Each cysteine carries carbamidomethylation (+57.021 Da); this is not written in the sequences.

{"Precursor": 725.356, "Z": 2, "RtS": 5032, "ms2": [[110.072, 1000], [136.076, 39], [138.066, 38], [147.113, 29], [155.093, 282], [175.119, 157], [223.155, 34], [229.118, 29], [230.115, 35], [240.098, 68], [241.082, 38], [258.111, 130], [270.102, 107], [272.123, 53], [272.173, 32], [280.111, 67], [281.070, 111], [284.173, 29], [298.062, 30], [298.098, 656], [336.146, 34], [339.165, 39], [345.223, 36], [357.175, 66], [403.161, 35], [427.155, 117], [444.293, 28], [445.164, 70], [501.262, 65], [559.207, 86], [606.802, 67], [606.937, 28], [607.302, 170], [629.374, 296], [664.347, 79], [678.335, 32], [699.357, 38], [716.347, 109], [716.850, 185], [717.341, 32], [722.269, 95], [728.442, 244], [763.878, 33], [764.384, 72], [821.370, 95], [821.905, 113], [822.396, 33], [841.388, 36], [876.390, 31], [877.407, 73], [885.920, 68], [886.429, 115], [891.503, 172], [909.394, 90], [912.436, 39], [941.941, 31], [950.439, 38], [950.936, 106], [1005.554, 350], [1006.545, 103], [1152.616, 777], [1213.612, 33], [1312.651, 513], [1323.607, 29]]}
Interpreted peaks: 175.119 y1 +R; 345.223 y3 +AV; 444.293 y4 +V; 629.374 y6 +GQ; 728.442 y7 +V; 891.503 y8 +Y; 1005.554 y9 +N; 1152.616 y10 +F; 1312.651 y11 +C; 298.098 b2 +HC; 445.164 b3 +F; 559.207 b4 +N; 722.269 b5 +Y; 427.155 b3-H2O; 270.102 a2; 716.347 p-H2O++; 716.850 p-NH3++; 110.072 immonium H; 136.076 immonium Y
Proposed sequence: HCFNYVGQVAVR, confident, 99%
Modified residues: only the fixed ones; Theoretical neutral mass: 1448.6983 Da; Explained intensity: 64%; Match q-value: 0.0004; Measured neutral mass: 1448.697 Da

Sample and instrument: Sample conditions: organism: Gallus gallus; fraction: high-pH fraction 7. Proteolysis: trypsin. Acquisition: HCD on Q Exactive.